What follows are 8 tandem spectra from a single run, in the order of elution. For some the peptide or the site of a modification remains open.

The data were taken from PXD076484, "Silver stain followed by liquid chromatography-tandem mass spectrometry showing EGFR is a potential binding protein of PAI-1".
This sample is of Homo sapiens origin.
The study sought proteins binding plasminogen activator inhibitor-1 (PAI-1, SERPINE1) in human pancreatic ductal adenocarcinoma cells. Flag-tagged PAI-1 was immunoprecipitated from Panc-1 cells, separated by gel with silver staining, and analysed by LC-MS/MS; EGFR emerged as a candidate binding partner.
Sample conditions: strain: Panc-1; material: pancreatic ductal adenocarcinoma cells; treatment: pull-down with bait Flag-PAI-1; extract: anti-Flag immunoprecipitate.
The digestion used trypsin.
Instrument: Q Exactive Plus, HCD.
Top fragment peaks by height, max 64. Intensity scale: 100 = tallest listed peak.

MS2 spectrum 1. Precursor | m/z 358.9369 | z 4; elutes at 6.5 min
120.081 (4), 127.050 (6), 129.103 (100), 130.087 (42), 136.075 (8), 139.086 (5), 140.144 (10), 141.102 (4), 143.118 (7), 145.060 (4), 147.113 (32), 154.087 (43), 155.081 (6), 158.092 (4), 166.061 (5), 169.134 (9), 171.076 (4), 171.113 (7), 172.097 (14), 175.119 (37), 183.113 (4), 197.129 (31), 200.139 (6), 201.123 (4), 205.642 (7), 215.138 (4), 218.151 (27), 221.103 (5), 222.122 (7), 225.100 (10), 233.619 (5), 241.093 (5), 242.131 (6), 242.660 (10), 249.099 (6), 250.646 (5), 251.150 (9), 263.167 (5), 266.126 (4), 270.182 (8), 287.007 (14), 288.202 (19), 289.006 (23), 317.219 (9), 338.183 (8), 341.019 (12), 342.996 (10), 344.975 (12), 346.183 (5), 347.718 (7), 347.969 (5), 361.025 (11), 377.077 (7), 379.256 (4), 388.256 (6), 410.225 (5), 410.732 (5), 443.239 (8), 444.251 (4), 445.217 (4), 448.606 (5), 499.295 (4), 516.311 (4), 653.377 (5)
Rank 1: GSNT(-h2o)TSHLHQAVAK, 25% / GSNTT(-h2o)SHLHQAVAK, 25% / GSNTTS(-h2o)HLHQAVAK, 20% / GS(-h2o)NTTSHLHQAVAK, 15%
The fragments leave the site open.
Fragment matches (first sequence):
  127.050 b2-H2O
  129.103 y1-H2O
  130.087 y1-NH3
  145.060 b2
  147.113 y1
  200.139 y2-H2O
  201.123 y2-NH3
  218.151 y2
  241.093 b3-H2O
  317.219 y3
  338.183 internal-SHL
  388.256 y4
  516.311 y5
  653.377 y6

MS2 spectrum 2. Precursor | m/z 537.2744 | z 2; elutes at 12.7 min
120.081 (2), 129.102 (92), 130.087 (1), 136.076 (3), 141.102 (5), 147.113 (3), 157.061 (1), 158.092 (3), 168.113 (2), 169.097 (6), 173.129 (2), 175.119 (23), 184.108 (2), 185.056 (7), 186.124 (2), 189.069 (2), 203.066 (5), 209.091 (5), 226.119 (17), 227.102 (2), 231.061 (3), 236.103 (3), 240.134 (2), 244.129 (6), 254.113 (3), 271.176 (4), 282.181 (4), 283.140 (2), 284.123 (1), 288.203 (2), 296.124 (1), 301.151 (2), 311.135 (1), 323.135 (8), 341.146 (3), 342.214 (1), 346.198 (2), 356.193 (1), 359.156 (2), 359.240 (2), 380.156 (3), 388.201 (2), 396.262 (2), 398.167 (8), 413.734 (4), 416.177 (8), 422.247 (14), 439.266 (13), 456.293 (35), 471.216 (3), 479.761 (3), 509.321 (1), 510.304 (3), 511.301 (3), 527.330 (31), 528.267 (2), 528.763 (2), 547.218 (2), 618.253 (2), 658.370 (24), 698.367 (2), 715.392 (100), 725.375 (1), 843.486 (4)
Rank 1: DDKGMAPALR, 99%
PTMs: none
Chemical formula: C44H76N14O15S
Error: +0.7 ppm
Bonds covered: 9 of 9
Cleavage: one end was not made by the enzyme
Order not shown by the fragments: none
Fragment matches:
  141.102 internal-AP-CO
  158.092 y1-NH3
  169.097 internal-AP
  175.119 y1
  186.124 internal-KG
  189.069 internal-GM
  203.066 a2
  231.061 b2
  240.134 internal-APA
  244.129 internal-DK
  271.176 y2-NH3
  282.181 internal-PAL
  288.203 y2
  301.151 internal-DKG
  341.146 b3-H2O
  342.214 y3-NH3
  359.156 b3
  359.240 y3
  388.201 internal-KGMA
  398.167 b4-H2O
  413.734 y8-NH3++
  416.177 b4
  422.247 y8++
  439.266 y4-NH3
  456.293 y4
  479.761 y9++
  510.304 y5-NH3
  527.330 y5
  528.267 precursor-H2O++
  528.763 precursor-NH3++
  547.218 b5
  618.253 b6
  658.370 y6
  698.367 y7-NH3
  715.392 y7
  843.486 y8

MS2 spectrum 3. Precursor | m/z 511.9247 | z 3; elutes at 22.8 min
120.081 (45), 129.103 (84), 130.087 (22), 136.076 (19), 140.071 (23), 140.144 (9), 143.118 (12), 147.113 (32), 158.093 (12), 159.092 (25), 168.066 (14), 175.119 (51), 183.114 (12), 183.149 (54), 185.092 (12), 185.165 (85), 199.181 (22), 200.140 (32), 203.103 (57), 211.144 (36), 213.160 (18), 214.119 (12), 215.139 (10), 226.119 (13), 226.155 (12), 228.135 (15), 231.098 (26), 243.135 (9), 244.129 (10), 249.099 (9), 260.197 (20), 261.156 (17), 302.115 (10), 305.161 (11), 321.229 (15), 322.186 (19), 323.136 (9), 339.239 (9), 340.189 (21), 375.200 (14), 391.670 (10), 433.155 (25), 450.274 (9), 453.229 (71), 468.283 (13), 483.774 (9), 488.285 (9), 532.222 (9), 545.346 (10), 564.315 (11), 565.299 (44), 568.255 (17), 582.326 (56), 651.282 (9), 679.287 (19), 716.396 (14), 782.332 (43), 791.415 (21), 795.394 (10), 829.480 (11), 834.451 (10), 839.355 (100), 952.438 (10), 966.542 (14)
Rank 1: KPLENLGMT(-h2o)DMFR, 90%
PTMs: dehydration on T9
Chemical formula: C67H108N18O19S2
Error: +2.8 ppm
Bonds covered: 10 of 12
Order not shown by the fragments: K1-P2, M8-T9
Fragment matches:
  120.081 F immonium
  158.093 y1-NH3
  175.119 y1
  226.155 b2
  305.161 y2-NH3
  321.229 b3-H2O
  322.186 y2
  339.239 b3
  340.189 internal-PLE
  391.670 y6++
  450.274 b4-H2O
  453.229 y3
  468.283 b4
  564.315 b5-H2O
  565.299 b5-NH3
  568.255 y4
  582.326 b5
  782.332 y6
  839.355 y7
  952.438 y8

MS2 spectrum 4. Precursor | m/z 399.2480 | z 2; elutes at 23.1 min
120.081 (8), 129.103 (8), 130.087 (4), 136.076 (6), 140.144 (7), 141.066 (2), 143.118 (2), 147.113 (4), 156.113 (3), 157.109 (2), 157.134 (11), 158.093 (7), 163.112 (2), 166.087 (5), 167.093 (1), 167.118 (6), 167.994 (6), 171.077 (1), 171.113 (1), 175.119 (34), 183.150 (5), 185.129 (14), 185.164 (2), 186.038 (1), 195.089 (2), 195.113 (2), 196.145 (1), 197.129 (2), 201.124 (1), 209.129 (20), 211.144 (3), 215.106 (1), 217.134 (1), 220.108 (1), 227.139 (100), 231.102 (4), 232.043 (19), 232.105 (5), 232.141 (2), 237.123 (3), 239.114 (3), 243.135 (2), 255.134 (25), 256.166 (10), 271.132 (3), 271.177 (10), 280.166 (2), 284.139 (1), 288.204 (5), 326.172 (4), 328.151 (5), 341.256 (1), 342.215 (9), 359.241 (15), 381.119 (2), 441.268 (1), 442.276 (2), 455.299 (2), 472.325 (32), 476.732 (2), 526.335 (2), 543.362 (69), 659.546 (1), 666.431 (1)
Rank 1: (+26)-DLALAIR, 85% / another sequence or form, 15%
PTMs: an acetaldehyde adduct on the N-terminus
Error: +1.0 ppm
Bonds covered: 5 of 6
Order not shown by the fragments: D1-L2
Fragment matches:
  157.109 y1-H2O
  157.134 internal-LA-CO
  158.093 y1-NH3
  175.119 y1
  185.129 internal-LA
  227.139 a2
  237.123 b2-H2O
  255.134 b2
  256.166 internal-ALA
  271.177 y2-NH3
  288.204 y2
  326.172 b3
  342.215 y3-NH3
  359.241 y3
  455.299 y4-NH3
  472.325 y4
  526.335 y5-NH3
  543.362 y5

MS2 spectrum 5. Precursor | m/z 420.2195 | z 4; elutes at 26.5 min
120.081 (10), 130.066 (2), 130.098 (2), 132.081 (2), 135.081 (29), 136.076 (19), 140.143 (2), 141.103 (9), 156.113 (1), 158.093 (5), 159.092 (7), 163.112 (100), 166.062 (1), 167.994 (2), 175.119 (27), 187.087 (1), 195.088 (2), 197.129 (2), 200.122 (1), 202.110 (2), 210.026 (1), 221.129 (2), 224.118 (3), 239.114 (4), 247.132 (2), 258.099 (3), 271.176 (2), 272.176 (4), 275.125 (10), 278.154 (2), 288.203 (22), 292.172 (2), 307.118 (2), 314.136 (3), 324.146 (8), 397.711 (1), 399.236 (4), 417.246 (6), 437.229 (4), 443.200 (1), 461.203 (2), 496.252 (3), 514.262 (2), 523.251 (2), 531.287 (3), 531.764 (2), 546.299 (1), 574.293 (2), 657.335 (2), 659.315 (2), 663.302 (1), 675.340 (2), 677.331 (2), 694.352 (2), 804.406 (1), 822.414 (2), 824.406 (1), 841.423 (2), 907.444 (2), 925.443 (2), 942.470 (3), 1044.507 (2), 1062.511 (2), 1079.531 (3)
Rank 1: no reliable match

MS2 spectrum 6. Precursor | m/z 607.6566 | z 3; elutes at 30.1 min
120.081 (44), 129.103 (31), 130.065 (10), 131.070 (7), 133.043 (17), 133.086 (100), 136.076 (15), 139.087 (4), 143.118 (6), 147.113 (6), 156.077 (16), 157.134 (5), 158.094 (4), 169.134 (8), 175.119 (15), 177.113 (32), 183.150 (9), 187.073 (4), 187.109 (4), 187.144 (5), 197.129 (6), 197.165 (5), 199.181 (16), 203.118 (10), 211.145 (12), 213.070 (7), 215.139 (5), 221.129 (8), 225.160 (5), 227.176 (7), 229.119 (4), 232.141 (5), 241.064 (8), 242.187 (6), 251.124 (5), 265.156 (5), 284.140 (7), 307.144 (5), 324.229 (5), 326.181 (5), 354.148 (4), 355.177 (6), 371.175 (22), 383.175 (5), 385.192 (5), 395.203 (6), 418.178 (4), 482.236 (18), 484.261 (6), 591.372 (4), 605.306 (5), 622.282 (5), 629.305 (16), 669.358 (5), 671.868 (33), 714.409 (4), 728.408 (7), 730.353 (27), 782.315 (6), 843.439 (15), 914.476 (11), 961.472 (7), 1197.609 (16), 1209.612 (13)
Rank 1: no confident match

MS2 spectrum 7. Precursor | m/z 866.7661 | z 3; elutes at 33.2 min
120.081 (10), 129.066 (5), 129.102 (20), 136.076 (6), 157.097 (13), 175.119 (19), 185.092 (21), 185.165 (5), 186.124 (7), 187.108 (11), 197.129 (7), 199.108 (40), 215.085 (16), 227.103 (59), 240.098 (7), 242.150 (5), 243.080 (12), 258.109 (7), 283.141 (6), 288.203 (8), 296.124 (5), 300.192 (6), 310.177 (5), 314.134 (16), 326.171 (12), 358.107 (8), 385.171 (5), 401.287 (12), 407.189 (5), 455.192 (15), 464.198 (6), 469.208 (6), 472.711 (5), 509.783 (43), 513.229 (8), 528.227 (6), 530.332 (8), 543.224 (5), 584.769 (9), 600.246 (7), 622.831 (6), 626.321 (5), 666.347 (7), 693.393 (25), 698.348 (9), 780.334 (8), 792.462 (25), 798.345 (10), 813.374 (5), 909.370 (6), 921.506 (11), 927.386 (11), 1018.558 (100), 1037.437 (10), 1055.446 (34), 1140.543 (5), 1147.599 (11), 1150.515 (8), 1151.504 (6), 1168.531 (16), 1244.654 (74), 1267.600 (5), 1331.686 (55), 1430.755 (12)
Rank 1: C(pyrocam)VDGKGPTEQLVSPEPEVYEILR, 75% / another sequence or form, 25%
Fragment matches:
  136.076 Y immonium
  157.097 internal-SP-CO
  175.119 y1
  185.092 internal-SP
  186.124 internal-GK
  187.108 internal-VS
  199.108 internal-PT
  215.085 a2
  227.103 internal-PE
  240.098 internal-EQ-H2O
  242.150 internal-QL
  243.080 b2
  258.109 internal-EQ
  288.203 y2
  296.124 internal-SPE-H2O
  300.192 internal-LVS
  314.134 internal-SPE
  326.171 internal-PEV
  358.107 b3
  385.171 internal-GPTE
  401.287 y3
  455.192 b9-H2O++
  464.198 b9++
  509.783 y8++
  528.227 b10++
  530.332 y4
  543.224 b5
  584.769 b11++
  600.246 b6
  622.831 y10++
  666.347 y11++
  693.393 y5
  780.334 b8-H2O
  792.462 y6
  798.345 b8
  909.370 b9-H2O
  921.506 y7
  927.386 b9
  1018.558 y8
  1037.437 b10-H2O
  1055.446 b10
  1140.543 a11
  1147.599 y9
  1150.515 b11-H2O
  1151.504 b11-NH3
  1168.531 b11
  1244.654 y10
  1267.600 b12
  1331.686 y11
  1430.755 y12

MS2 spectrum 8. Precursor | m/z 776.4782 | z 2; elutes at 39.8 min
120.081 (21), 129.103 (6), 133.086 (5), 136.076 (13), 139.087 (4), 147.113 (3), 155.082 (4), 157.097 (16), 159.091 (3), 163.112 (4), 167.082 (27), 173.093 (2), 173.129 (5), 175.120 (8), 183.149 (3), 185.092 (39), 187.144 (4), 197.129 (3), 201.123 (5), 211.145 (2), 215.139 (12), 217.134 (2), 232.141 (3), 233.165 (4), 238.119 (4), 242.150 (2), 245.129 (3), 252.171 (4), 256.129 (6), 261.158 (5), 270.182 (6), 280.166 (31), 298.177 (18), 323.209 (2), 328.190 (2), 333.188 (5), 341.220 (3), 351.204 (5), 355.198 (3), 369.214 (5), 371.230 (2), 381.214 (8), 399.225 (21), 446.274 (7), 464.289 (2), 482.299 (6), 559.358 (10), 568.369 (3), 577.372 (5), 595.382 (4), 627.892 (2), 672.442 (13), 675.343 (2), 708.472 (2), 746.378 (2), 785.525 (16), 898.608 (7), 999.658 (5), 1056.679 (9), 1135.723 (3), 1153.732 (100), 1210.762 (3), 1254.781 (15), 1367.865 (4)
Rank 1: (+26)-ASITPGTILIILTGR, 85% / another sequence or form, 15%
PTMs: an acetaldehyde adduct on the N-terminus
Error: +1.5 ppm
Bonds covered: 13 of 14
Order not shown by the fragments: A1-S2
Fragment matches:
  155.082 internal-PG
  157.097 a2
  167.082 b2-H2O
  173.129 internal-SI-CO
  175.120 y1
  185.092 b2
  187.144 internal-IT-CO
  197.129 internal-IT-H2O
  201.123 internal-SI
  215.139 internal-IT
  232.141 y2
  238.119 internal-TPG-H2O
  256.129 internal-TPG
  270.182 a3
  280.166 b3-H2O
  298.177 b3
  333.188 y3
  369.214 internal-ITPG
  371.230 a4
  381.214 b4-H2O
  399.225 b4
  446.274 y4
  482.299 internal-PGTIL
  559.358 y5
  568.369 y11-H2O++
  577.372 y11++
  595.382 internal-PGTILI
  627.892 y12++
  672.442 y6
  785.525 y7
  898.608 y8
  999.658 y9
  1056.679 y10
  1135.723 y11-H2O
  1153.732 y11
  1254.781 y12
  1367.865 y13